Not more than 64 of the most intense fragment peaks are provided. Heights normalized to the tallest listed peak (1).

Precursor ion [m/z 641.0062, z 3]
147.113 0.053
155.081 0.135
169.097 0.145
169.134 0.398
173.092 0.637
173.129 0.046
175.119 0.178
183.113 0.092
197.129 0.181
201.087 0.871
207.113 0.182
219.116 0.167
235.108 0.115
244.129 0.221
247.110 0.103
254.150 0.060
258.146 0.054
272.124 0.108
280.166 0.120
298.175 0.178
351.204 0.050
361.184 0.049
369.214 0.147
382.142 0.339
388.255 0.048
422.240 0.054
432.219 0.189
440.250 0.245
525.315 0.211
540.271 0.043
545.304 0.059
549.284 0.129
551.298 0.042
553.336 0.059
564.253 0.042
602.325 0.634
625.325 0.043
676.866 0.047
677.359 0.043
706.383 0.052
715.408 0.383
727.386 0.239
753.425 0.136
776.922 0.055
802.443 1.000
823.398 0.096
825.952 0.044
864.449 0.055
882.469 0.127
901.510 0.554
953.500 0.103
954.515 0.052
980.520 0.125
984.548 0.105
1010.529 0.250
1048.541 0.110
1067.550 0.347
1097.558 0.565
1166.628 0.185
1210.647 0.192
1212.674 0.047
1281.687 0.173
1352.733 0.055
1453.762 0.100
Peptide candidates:
  AEAPVTAALSGAEIDHLQK (near certain, 99%)
Calculated mass: 1919.9953 Da
Precursor error: +0.8 ppm
Explained intensity: 42%
Protein: Magnesium transporter MgtE intracellular domain-containing protein (Bd3399, Q6MHY5)
Taxon: Bdellovibrio bacteriovorus
Measured neutral mass: 1919.997 Da
Residues the ladder does not order: A1-E2, I14-D15, L17-Q18
Assignments:
147.11	y1
173.09	a2
201.09	b2
244.13	a3
258.15	y2-17
272.12	b3
280.17	int PVT-18
298.18	int PVT
369.21	int APVT
388.26	y3
440.25	int PVTAA
525.32	y4
549.28	y10(2+)
553.34	int PVTAAL
676.87	y13(2+)
727.39	y14(2+)
753.43	y6
776.92	y15(2+)
864.45	y7-18
882.47	y7
953.50	y8
1010.53	y9
1097.56	y10
1210.65	y11
1453.76	y14
Probable co-eluting peptide: AYM[Oxidation]VSLGIAADR [z=2] - y1 175.12, b2 235.11, y3 361.18, b3 382.14, y4 432.22, y5 545.30, y6 602.33, y7 715.41, y8 802.44, y9 901.51, y10 1048.54

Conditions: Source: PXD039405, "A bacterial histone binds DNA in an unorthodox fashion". Recorded for this sample: organism: Bdellovibrio bacteriovorus; material: cells; extract: whole cell extract; method: Q Exactive, HCD, 120 min gradient. Peptides were produced with trypsin as the protease. Frag. method: HCD.